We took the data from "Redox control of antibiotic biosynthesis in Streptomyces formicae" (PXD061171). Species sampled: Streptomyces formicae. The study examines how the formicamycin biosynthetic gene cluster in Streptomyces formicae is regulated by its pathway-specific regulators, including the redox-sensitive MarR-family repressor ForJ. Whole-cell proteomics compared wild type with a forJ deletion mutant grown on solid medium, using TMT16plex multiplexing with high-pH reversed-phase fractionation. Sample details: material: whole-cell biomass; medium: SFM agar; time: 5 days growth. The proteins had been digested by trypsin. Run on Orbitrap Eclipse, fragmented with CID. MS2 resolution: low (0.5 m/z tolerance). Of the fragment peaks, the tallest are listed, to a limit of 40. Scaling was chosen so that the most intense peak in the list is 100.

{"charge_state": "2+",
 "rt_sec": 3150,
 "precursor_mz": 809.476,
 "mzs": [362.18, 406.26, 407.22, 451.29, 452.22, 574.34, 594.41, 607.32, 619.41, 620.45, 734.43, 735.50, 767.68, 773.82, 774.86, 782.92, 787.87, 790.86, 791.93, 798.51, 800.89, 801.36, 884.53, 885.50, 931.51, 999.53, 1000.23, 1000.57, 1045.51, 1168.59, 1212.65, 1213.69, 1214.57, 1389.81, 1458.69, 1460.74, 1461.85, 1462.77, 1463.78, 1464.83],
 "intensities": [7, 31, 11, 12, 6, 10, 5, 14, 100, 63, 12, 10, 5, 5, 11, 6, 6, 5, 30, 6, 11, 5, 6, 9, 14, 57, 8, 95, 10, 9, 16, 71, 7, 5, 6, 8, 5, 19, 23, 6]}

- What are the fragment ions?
  y1 451.29, y3 619.41, y4 734.43, y10 1212.65, y10++ 607.32, b1 406.26, b3 574.34, b7 884.53, b8 999.53, b1 M+1 407.22

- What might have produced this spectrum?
  #1 (tmtpro)-TPAGGPVDPAK(tmtpro)	99%

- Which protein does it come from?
  2',3'-cyclic-nucleotide 2'-phosphodiesterase (KY5_1974, A0A291Q5V7), residues 477 to 487.